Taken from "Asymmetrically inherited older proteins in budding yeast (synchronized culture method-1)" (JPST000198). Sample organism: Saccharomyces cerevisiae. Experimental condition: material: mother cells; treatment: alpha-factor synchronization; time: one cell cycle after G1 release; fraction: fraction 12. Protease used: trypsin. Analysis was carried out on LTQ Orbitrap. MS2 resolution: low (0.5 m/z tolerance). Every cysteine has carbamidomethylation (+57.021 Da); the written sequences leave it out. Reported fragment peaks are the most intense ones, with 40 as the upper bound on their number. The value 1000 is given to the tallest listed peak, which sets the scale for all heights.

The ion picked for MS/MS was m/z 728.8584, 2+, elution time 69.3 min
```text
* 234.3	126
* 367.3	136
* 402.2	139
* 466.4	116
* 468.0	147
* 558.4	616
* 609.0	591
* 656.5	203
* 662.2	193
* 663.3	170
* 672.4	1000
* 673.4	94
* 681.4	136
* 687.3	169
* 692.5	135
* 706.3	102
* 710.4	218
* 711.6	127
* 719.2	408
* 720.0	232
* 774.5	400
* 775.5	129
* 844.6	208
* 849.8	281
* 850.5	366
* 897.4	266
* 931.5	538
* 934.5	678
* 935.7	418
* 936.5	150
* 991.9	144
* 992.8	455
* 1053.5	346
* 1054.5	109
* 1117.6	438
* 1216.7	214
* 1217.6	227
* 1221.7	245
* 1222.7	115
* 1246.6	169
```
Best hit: IPEWSSQYVGYK
Est. probability: 0.99
Next best: n/a
Mods: none; Chemical formula: C69H97N15O20; Calculated mass: 1455.7034 Da; Error: -0.8 ppm; Matched intensity: 24%; Bond coverage: 7 of 11; Taxon: Saccharomyces cerevisiae; Precursor neutral mass: 1455.702 Da; Order not fixed by the main ion series: S6-Y8, G10-K12
Fragment annotation: {"y11^2": 672.4, "y8": 931.5, "y9": 1117.6, "y7": 844.6, "y10": 1246.6, "y3": 367.3, "y4": 466.4}